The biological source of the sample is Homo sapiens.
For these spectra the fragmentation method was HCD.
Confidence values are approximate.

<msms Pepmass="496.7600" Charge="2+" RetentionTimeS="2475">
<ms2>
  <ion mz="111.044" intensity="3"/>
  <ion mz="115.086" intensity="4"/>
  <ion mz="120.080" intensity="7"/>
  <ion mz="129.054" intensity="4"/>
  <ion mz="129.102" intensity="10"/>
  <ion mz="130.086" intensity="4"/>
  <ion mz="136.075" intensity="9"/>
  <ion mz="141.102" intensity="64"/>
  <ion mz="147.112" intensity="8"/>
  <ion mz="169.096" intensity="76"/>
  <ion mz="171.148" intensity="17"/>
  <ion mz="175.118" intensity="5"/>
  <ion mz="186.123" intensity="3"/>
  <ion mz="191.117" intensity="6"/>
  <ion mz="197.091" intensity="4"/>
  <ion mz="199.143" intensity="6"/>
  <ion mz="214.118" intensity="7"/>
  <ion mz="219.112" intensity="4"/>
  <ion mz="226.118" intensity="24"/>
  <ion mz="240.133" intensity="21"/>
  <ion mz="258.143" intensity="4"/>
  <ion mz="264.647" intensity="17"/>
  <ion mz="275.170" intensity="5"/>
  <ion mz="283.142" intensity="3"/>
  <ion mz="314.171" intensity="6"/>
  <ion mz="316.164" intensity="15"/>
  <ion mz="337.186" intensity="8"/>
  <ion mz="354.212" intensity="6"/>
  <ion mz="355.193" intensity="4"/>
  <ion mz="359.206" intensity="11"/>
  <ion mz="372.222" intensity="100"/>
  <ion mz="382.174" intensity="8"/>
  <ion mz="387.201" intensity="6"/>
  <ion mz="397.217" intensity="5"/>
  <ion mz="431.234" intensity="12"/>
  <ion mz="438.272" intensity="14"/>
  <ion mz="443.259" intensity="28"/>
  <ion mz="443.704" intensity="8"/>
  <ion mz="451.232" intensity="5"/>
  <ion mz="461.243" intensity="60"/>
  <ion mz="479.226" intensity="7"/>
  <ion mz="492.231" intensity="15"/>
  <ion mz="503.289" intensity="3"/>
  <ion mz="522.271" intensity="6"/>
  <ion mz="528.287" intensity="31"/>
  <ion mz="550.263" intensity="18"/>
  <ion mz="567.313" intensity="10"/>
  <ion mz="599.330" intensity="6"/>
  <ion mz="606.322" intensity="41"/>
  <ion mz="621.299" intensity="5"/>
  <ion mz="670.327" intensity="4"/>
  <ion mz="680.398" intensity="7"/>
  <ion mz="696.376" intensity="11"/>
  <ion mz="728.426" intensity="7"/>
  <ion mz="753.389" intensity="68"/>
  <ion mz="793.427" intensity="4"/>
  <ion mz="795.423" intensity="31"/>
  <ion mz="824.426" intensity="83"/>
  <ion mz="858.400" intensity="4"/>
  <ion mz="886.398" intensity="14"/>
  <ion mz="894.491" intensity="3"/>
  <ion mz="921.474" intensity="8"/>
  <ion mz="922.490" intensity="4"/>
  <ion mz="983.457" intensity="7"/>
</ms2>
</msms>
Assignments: 147.11 [y1 +K], 275.17 [y2 +Q], 372.22 [y3 +P], 443.26 [y4 +A], 606.32 [y5 +Y], 753.39 [y6 +F], 824.43 [y7 +A], 921.47 [y8 +P], 461.24 [y8²⁺], 169.10 [b2 +AP], 240.13 [b3 +A], 387.20 [b4 +F], 550.26 [b5 +Y], 621.30 [b6 +A], 129.10 [y1-H2O], 130.09 [y1-NH3], 258.14 [y2-NH3], 354.21 [y3-H2O], 355.19 [y3-NH3], 141.10 [a2], 359.21 [a4], 522.27 [a5], 191.12 [int. AF-CO], 219.11 [int. AF], 226.12 [int. PQ], 316.16 [int. PAF], 382.17 [int. AFY], 479.23 [int. PAFY], 120.08 [immonium F], 136.08 [immonium Y]
Suggested sequence: APAFYAPQK, very strong
Chemical formula: C48H69N11O12
Calculated monoisotopic mass: 991.5127 Da
Precursor mass error: -7.3 ppm
Intensity explained: 71%
Bonds covered: 8 of 8
Protein's organism: Homo sapiens